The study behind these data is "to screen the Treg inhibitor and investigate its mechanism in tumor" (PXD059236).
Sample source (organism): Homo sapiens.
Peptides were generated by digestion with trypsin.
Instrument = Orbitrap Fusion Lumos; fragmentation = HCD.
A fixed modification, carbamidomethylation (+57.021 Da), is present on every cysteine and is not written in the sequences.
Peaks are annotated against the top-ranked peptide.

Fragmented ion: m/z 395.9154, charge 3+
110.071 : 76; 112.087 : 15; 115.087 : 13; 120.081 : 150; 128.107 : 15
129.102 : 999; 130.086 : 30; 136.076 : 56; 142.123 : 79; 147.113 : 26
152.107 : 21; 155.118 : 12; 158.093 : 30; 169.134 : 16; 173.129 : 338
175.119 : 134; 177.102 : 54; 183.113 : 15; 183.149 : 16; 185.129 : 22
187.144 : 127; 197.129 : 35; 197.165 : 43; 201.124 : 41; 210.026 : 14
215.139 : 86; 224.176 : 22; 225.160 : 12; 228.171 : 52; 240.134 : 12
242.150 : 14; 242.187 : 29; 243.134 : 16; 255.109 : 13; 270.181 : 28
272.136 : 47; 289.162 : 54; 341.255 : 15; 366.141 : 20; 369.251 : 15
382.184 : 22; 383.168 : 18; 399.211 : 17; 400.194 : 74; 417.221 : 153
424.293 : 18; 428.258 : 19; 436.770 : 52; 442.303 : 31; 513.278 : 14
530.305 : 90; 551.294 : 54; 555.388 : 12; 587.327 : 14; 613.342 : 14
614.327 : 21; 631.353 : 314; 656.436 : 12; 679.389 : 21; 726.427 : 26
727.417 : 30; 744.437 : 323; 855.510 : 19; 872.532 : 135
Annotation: 175.119 y1 +R | 289.162 y2 +N | 417.221 y3 +Q | 530.305 y4 +I | 631.353 y5 +T | 744.437 y6 +L | 872.532 y7 +K | 436.770 y7^2+ | 215.139 b2 +IT | 442.303 b4 +VK | 555.388 b5 +L | 656.436 b6 +T | 158.093 y1-17 | 272.136 y2-17 | 399.211 y3-18 | 400.194 y3-17 | 513.278 y4-17 | 613.342 y5-18 | 614.327 y5-17 | 726.427 y6-18 | 727.417 y6-17 | 855.510 y7-17 | 428.258 y7-17^2+ | 197.129 b2-18 | 424.293 b4-18 | 187.144 a2 | 173.129 int. TV-28 | 183.113 int. TV-18 | 201.124 int. TV | 228.171 int. VK | 242.150 int. IQ | 242.187 int. KL | 341.255 int. VKL | 112.087 imm R-17
Peptide candidates: {"ITVKLTIQNR": 0.99}
Mods: none
Chemical formula: C52H96N16O15
Share of listed intensity explained: 56%
Bond coverage: 8 of 9
Protein match: Large ribosomal subunit protein uL11 (RPL12, P30050)
Residues: 58-67